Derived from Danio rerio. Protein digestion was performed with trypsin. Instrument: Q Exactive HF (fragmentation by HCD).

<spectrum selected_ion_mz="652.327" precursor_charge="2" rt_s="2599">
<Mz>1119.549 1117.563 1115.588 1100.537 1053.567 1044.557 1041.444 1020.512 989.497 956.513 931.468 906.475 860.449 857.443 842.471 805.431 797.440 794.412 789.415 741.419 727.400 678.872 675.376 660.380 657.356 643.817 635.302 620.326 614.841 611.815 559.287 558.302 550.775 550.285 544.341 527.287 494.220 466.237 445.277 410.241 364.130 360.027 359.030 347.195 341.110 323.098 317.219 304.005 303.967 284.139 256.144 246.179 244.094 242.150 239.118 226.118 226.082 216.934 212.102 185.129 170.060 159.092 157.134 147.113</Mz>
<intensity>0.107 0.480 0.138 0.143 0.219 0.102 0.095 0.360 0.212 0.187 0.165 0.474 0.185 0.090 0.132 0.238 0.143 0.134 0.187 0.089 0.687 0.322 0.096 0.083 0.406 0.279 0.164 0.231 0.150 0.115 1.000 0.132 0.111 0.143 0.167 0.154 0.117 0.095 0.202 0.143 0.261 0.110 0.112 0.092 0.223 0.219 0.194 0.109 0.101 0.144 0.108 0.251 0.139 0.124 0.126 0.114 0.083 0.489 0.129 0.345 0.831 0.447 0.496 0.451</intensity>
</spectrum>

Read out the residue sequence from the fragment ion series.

Precursor m/z 652.327 at 2+ works out to 1302.639 Da neutral mass.

In the y series, reading runs from the C-terminus and begins at water plus a proton (19.018):
y1 147.113: +128.095 = K
y2 246.179: +99.066 = V
y3 317.219: +71.040 = A
y4 445.277: +128.058 = Q
y5 544.341: +99.064 = V
y7 805.431: +261.090 = a gap, perhaps C(+57.02) + T, or M(+15.99) + N
y8 906.475: +101.044 = T
y9 1020.512: +114.037 = N
y10 1117.563: +97.051 = P
Step from the last y ion to MH+: 186.08 = W

From these steps alone: WPNT[261.090]VQAVK.

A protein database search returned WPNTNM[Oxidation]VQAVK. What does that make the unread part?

The gap of 261.090 is NM[Oxidation], calculated 261.078.
Total: 1302.639 Da calculated, 1302.639 Da from the precursor.

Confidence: firm
Labelled peaks:
y1 147.113
imm(W) 159.092
y2 246.179
a2 256.144
b2 284.139
y3 317.219
y4 445.277
y10-64(2+) 527.287
y5 544.341
y10-18(2+) 550.285
y10-17(2+) 550.775
y10(2+) 559.287
parent-64(2+) 620.326
parent-17(2+) 643.817
y7 805.431
y8-64 842.471
y8 906.475
y9-64 956.513
y9 1020.512
b9-17 1041.444
y10-64 1053.567
y10-17 1100.537
y10 1117.563